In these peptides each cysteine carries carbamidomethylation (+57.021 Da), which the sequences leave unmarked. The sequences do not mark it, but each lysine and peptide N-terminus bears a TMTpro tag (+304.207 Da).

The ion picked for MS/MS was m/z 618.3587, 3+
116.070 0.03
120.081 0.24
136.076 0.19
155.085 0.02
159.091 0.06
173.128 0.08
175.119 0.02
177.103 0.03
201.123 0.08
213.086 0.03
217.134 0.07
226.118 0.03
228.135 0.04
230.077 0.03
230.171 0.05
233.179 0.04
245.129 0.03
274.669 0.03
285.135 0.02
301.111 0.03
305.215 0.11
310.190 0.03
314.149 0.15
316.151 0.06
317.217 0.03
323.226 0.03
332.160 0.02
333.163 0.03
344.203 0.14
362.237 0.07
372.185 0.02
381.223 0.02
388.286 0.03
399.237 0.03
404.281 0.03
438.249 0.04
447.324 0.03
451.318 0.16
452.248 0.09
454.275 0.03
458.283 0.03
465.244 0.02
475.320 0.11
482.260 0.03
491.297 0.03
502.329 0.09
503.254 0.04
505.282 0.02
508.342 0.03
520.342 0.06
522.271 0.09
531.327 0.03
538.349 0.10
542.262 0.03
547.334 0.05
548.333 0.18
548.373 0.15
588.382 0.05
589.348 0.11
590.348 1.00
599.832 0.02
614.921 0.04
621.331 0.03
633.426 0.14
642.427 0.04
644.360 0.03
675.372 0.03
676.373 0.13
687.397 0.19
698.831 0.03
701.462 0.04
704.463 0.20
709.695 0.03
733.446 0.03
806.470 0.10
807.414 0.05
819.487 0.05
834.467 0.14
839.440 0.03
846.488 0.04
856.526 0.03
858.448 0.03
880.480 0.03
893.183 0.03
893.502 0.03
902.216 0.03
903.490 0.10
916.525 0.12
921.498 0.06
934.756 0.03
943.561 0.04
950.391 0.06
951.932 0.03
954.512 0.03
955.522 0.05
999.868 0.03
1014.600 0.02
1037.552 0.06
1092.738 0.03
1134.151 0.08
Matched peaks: 451.318 -> y1 +K | 520.342 -> y2 +S(-18.01) | 633.426 -> y3 +L | 317.217 -> y3(2+) | 704.463 -> y4 +A | 819.487 -> y5 +D | 362.237 -> b1 +G | 475.320 -> b2 +I | 590.348 -> b3 +D | 687.397 -> b4 +P | 834.467 -> b5 +F | 921.498 -> b6 +S | 502.329 -> y2-H2O | 458.283 -> y6-NH3(2+) | 903.490 -> b6-H2O | 447.324 -> a2 | 806.470 -> a5 | 893.502 -> a6 | 314.149 -> internal PFS-H2O | 316.151 -> internal SLD | 332.160 -> internal PFS | 120.081 -> Imm-F | 305.215 -> cleaved tag
Candidate: GIDPFSLDALS(-18.01)K 0.90
Modifications: dehydration on S11
Formula: C73[13C]14H139N15[15N]4O24
Monoisotopic mass: 1852.0591 Da
Explained intensity: 46%
Cleavages seen: 11 of 11
Precursor neutral mass: 1852.054 Da
Residues the ladder does not order: none

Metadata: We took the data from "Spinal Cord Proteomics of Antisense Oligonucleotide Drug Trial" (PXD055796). Sample species: Homo sapiens. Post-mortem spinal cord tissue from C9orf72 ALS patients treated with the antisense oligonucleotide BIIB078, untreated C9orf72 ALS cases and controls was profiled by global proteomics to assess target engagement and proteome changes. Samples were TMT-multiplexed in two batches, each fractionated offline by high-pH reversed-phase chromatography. Experimental condition: run type: fraction series; material: spinal cord tissue; extract: high-pH reversed-phase peptide fraction; fraction: 06. The proteins had been digested by trypsin. Instrument and fragmentation method: Orbitrap Astral, HCD.